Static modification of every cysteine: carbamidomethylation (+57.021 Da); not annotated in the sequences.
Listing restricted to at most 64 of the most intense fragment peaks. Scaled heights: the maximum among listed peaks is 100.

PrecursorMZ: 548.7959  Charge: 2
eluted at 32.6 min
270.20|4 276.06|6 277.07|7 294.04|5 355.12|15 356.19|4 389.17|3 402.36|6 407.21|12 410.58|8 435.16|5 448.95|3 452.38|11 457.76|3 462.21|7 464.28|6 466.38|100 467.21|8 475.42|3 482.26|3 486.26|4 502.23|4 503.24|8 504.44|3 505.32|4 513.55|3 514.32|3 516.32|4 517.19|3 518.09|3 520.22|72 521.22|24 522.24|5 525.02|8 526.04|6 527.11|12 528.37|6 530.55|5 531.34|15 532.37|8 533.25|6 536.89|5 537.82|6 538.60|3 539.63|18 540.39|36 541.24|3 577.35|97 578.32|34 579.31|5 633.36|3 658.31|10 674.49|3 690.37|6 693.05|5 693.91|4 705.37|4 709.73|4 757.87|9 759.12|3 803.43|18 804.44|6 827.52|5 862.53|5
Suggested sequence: RLHGLPEQF
Confidence: very high, 99%
PTMs: none
Formula: C50H77N15O13
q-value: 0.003
From protein: DNA topoisomerase 2-beta (TOP2B, Q02880)
Position in protein: 697-705
Cleavage: one end was not made by the enzyme
Order taken from the database: R1-L2
Annotated peaks:
- 270.20: b2
- 277.07: y2-NH3
- 294.04: y2
- 389.17: b3-H2O
- 407.21: b3
- 464.28: b4
- 466.38: b8++
- 502.23: y4-H2O
- 503.24: y4-NH3
- 520.22: y4
- 521.22: y4 iso1
- 539.63: parent-H2O++
- 577.35: b5
- 578.32: b5 iso1
- 633.36: y5
- 674.49: b6
- 690.37: y6
- 803.43: b7
- 804.44: b7 iso1

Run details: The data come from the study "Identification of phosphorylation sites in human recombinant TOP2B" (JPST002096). The sample analysed here came from Homo sapiens. Sample details: strain: HEK293 (protein source); material: recombinant deubiquitinated TOP2B protein, gel band; method: nano C18 LC-MS/MS, LTQ-Orbitrap Velos Pro, CID top-10. The enzyme used for digestion was trypsin. Fragmentation was done with CID. Fragment tolerance: 0.5 m/z.